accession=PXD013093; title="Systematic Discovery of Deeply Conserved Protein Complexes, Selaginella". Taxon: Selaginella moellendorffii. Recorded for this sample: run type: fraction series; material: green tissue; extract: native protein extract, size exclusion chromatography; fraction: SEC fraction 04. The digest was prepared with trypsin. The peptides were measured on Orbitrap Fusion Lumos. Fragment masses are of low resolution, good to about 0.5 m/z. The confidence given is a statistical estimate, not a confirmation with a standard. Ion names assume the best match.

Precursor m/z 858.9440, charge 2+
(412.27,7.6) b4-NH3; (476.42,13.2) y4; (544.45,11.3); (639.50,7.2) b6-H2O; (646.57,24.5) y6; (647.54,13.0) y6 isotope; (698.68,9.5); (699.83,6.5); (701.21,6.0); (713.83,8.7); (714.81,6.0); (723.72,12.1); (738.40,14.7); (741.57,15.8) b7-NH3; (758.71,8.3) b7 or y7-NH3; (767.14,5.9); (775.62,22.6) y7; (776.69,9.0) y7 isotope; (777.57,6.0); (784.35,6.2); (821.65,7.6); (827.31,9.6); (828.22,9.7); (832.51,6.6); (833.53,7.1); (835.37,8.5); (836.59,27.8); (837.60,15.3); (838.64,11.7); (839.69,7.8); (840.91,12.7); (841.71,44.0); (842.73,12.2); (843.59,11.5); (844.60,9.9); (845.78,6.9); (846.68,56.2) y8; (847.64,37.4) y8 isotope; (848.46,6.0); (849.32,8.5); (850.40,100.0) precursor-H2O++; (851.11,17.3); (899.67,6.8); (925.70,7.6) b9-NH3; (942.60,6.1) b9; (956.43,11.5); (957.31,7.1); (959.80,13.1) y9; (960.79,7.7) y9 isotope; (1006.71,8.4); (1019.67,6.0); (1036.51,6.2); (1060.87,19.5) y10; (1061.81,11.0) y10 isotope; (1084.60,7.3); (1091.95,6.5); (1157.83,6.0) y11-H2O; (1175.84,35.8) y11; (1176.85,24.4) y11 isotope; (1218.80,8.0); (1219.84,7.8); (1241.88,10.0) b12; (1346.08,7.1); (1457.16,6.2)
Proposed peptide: QDQGLDTIAEGLSTLR (confident)
Modified residues: none
Elemental formula: C71H121N21O28
Cleavages seen: 7 of 15
Observed mass: 1715.873 Da
Stretches of unproven order: Q1-L5, G11-L12, S13-R16